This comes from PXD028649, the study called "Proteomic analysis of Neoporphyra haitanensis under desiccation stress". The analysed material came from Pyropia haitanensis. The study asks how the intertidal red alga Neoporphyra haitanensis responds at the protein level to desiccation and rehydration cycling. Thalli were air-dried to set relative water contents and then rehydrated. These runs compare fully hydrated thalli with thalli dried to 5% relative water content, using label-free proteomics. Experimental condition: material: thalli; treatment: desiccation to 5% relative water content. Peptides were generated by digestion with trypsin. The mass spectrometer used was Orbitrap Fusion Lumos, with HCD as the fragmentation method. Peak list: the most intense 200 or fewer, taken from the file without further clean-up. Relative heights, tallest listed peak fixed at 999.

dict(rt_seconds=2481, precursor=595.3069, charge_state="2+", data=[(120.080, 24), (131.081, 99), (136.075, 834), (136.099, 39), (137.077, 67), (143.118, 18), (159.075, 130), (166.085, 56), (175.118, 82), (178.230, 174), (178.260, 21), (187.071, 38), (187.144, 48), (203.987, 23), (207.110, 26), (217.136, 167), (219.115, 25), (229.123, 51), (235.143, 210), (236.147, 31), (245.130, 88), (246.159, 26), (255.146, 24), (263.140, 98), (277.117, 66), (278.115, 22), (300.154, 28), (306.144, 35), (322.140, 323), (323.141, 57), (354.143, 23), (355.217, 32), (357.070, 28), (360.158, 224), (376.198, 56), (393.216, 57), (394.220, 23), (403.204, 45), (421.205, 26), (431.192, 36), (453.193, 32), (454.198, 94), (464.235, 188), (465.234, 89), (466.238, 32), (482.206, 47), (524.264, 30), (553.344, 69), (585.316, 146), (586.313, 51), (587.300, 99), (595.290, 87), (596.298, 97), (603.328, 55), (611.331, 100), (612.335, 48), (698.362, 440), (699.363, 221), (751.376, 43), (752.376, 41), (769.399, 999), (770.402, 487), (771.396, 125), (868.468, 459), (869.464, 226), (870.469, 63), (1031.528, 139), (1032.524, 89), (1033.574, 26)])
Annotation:
175.118,y1
246.159,y2
611.331,y5
698.362,y6
769.399,y7
868.468,y8
1031.528,y9
159.075,b2
322.140,b3
421.205,b4
376.198,y3-NH3
131.081,a2
393.216,a4
235.143,internal YV-CO
263.140,internal YV
306.144,internal ASF
120.080,imm(F)
136.075,imm(Y)
137.077,imm(Y) 13C
236.147,internal YV-CO 13C
323.141,b3 13C
394.220,a4 13C
612.335,y5 13C
699.363,y6 13C
770.402,y7 13C
869.464,y8 13C
870.469,y8 13C2
1032.524,y9 13C
Best hit: SAYVASFAFAR
Certainty: 99%
Alternatives: -
PTMs: none
Chemical formula: C56H80N14O15
Precursor mass error: +5.5 ppm
Backbone bonds with an ion: 7 of 10
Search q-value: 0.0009
Observed mass: 1188.599 Da
Peptide ends: one end was not made by the enzyme
Stretches of unproven order: S1-A2, F7-F9